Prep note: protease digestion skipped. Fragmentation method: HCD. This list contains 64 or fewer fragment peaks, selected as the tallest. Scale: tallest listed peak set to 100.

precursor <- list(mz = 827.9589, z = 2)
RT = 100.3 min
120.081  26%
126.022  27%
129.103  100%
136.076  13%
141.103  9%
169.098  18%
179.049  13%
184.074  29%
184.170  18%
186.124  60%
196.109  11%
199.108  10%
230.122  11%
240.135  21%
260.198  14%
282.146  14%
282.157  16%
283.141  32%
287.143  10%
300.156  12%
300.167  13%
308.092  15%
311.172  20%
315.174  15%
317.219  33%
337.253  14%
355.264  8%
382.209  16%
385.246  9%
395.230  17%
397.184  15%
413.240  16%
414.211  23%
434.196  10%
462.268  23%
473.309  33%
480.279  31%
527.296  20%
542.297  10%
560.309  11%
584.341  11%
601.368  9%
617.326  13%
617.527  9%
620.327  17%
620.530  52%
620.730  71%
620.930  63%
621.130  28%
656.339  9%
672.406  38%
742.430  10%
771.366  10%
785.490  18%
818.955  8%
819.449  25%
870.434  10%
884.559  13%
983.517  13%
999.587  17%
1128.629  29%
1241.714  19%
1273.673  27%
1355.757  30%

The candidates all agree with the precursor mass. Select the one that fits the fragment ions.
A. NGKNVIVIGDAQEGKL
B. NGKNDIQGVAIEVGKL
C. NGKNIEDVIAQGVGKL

Answer: C (NGKNIEDVIAQGVGKL). Matches among the b and y ions: 7 for A, 8 for B and 20 for C.

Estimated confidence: 0.99
Identified fragments: 260.198 y2, 282.157 b3-H2O, 283.141 b3-NH3, 300.167 b3, 317.219 y3, 397.184 b4-NH3, 414.211 b4, 473.309 y5, 527.296 b5, 584.341 y6-NH3, 601.368 y6, 620.327 b12++, 656.339 b6, 672.406 y7, 742.430 y14++, 771.366 b7, 785.490 y8, 818.955 precursor-H2O++, 819.449 precursor-NH3++, 870.434 b8, 884.559 y9, 983.517 b9, 999.587 y10, 1128.629 y11, 1241.714 y12, 1355.757 y13